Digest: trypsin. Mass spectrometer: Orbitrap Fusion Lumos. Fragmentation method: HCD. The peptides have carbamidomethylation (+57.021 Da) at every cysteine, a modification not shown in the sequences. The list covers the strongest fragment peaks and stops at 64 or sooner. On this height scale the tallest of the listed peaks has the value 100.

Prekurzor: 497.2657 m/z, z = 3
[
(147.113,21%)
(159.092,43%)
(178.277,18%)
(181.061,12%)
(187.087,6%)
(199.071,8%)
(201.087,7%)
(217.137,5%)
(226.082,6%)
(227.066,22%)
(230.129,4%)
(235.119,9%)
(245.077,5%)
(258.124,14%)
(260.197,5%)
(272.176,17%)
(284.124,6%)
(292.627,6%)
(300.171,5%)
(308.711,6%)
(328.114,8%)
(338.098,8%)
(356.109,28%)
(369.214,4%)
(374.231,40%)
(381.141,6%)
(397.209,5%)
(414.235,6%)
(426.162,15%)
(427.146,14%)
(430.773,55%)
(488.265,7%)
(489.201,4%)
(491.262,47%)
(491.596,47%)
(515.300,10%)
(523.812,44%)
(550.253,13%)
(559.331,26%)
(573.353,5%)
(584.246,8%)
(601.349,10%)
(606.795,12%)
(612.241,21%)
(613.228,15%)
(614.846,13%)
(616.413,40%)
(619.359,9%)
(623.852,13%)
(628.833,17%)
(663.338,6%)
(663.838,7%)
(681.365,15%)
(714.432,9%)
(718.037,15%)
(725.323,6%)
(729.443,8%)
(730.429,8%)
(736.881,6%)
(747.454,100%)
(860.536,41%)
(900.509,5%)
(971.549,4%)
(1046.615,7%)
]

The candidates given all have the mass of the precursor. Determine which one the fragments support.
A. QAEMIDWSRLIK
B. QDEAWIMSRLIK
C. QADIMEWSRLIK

Answer: B

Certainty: 99%
Fragment ions:
147.113,y1
159.092,imm W
201.087,int. EA
226.082,b2-18
227.066,b2-17
230.129,int. AW-28
245.077,int. DE
258.124,int. AW
260.197,y2
272.176,int. WI-28
300.171,int. WI
308.711,y5^2
356.109,b3-17
374.231,y6^2
426.162,b4-18
427.146,b4-17
430.773,y7^2
488.265,int. IMSR
491.262,p-18^3
491.596,p-18^3+i
515.300,y8-17^2
523.812,y8^2
550.253,b9-18^2
559.331,y9^2
606.795,b10-18^2
612.241,b5-18
613.228,b5-17
614.846,y10-18^2
616.413,y5
623.852,y10^2
663.338,b11-18^2
663.838,b11-18^2+i
681.365,y11^2
725.323,b6-18
729.443,y6-18
730.429,y6-17
747.454,y6
860.536,y7
1046.615,y8